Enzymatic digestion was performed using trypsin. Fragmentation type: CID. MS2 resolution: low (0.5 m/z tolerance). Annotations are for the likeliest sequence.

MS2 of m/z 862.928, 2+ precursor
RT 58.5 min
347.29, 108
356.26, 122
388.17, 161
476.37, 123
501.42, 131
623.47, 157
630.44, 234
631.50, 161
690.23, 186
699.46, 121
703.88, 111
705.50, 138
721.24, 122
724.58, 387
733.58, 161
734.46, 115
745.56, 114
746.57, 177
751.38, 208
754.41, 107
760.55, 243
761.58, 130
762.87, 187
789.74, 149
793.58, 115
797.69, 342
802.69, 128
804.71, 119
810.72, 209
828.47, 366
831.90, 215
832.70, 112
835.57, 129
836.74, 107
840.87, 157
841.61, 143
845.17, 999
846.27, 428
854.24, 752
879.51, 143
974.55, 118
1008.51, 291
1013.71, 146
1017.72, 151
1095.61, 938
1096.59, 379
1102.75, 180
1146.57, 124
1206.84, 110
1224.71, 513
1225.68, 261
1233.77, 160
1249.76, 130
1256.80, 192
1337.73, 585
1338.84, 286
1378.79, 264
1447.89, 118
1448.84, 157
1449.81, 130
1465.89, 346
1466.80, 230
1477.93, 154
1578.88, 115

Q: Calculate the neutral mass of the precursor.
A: 1723.841 Da [(m/z − 1.00728) × 2].

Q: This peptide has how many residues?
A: Peptide length = 14 residues.

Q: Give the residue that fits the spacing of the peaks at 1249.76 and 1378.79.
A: The match is glutamate (E): gap 129.03, residue mass 129.04.

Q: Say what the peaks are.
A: 347.29: y(3)+, 388.17: b(3)+, 476.37: y(4)+, 501.42: b(4)+, 623.47: y(5)+, 630.44: b(5)+, 699.46: b(6)-H2O+, 724.58: y(12)-H2O++ or b(12)-H2O++, 751.38: y(6)+, 797.69: y(13)++, 828.47: b(7)-H2O+, 854.24: p-H2O++, 879.51: y(7)+, 974.55: b(8)+, 1008.51: y(8)+, 1095.61: y(9)+, 1096.59: y(9)+ isotope, 1102.75: b(9)+, 1224.71: y(10)+, 1225.68: y(10)+ isotope, 1249.76: b(10)+, 1337.73: y(11)+, 1338.84: y(11)+ isotope, 1378.79: b(11)+, 1447.89: b(12)-H2O+ or y(12)-H2O+, 1448.84: y(12)-NH3+ or b(12)-NH3+, 1465.89: y(12)+, 1466.80: y(12)+ isotope, 1578.88: b(13)+

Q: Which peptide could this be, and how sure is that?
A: MKQLESEQQFESLK
Confidence: 99%